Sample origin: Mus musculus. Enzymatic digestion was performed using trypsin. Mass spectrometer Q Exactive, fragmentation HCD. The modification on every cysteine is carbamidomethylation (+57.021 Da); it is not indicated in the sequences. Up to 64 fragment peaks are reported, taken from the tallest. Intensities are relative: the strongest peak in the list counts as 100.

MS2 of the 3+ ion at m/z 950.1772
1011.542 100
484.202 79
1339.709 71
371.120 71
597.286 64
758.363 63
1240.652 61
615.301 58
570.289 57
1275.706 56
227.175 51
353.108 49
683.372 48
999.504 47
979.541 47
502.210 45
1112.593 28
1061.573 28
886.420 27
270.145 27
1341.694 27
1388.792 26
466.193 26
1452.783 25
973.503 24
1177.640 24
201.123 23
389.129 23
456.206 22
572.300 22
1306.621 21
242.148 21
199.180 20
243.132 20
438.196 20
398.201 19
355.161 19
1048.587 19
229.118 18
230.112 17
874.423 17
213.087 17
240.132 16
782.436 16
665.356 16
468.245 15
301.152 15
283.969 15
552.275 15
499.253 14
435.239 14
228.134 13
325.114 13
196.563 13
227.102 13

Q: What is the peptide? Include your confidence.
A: EDGSIIIVPATQTAIVQLLQGEHM(+15.99)LR, very strong, 99%

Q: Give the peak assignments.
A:
m/z 435.239: y3
m/z 572.300: y4
m/z 758.363: y6
m/z 886.420: y7
m/z 999.504: y8
m/z 1112.593: y9
m/z 1240.652: y10
m/z 1339.709: y11
m/z 1452.783: y12
m/z 1011.542: y18^2
m/z 389.129: b4
m/z 502.210: b5
m/z 615.301: b6
m/z 1048.587: y9-CH4SO
m/z 1388.792: y12-CH4SO
m/z 979.541: y18-CH4SO^2
m/z 371.120: b4-H2O
m/z 484.202: b5-H2O
m/z 597.286: b6-H2O
m/z 199.180: int II-CO
m/z 201.123: int SI
m/z 227.175: int II
m/z 228.134: int VQ
m/z 230.112: int TQ
m/z 242.148: int QL
m/z 270.145: int PAT
m/z 301.152: int ATQ
m/z 398.201: int PATQ
m/z 499.253: int PATQT
m/z 570.289: int PATQTA

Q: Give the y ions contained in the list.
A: y3, y4, y6, y7, y8, y9, y10, y11, y12 and y18.

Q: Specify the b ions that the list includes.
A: b4, b5 and b6.

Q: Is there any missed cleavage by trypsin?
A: It has none.

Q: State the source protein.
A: WD repeat-containing protein 7 (Wdr7, Q920I9), residues 426 to 451.